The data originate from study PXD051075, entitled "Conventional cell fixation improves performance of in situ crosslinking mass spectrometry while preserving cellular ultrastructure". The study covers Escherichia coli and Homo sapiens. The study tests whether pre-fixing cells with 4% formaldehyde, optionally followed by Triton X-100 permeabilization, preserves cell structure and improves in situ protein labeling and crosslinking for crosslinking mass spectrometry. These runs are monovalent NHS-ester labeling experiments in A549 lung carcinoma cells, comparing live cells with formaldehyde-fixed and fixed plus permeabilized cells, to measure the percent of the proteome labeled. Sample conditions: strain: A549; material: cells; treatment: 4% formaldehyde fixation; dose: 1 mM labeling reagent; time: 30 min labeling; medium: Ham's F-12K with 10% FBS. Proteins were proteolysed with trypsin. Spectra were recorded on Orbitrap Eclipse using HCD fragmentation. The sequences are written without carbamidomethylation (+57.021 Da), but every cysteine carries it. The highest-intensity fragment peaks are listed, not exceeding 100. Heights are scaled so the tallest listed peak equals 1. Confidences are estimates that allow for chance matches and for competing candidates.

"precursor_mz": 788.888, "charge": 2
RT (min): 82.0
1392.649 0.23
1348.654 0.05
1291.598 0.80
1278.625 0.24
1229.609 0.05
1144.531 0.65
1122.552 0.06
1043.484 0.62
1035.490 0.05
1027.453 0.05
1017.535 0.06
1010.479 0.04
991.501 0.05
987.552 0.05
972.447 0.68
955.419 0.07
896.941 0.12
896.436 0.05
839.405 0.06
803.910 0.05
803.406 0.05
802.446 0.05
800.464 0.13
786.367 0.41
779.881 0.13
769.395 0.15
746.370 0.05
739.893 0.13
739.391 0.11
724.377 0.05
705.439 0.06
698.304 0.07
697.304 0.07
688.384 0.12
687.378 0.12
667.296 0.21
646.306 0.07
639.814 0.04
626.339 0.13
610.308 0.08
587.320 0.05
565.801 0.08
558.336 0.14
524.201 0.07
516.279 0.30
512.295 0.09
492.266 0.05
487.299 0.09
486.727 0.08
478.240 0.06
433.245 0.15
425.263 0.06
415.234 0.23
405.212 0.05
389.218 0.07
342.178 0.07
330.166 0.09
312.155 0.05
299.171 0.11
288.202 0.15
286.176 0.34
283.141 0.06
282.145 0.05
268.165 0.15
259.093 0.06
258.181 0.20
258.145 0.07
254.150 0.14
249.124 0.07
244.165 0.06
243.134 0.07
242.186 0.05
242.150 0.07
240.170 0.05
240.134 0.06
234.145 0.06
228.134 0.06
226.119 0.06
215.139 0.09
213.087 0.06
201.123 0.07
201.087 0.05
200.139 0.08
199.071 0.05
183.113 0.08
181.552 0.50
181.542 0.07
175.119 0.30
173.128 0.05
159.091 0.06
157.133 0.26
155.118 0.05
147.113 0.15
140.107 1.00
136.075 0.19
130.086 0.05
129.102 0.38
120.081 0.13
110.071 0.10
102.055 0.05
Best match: K(prop)TFTAWCNSHLR
ID confidence: 85%
Other possibilities: none of these (15%)
Modifications: propionylation on K1 | Elemental formula: C70H105N21O19S | Monoisotopic mass: 1575.7616 Da | Explained intensity: 47% | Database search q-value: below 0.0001 | Neutral mass: 1575.761 Da
Peak identities: H immonium 110.07, F immonium 120.08, a1 157.13, W immonium 159.09, y1 175.12, internal-TF 249.12, a2 258.18, b2-H2O 268.17, b2 286.18, y2 288.20, b3-H2O 415.23, y3 425.26, b3 433.25, y7++ 486.73, y4 512.30, b4-H2O 516.28, b5-H2O 587.32, y5 626.34, y10++ 646.31, precursor-H2O++ 779.88, y6 786.37, y7-NH3 955.42, y7 972.45, y8 1043.48, y9 1144.53, y10 1291.60, y11 1392.65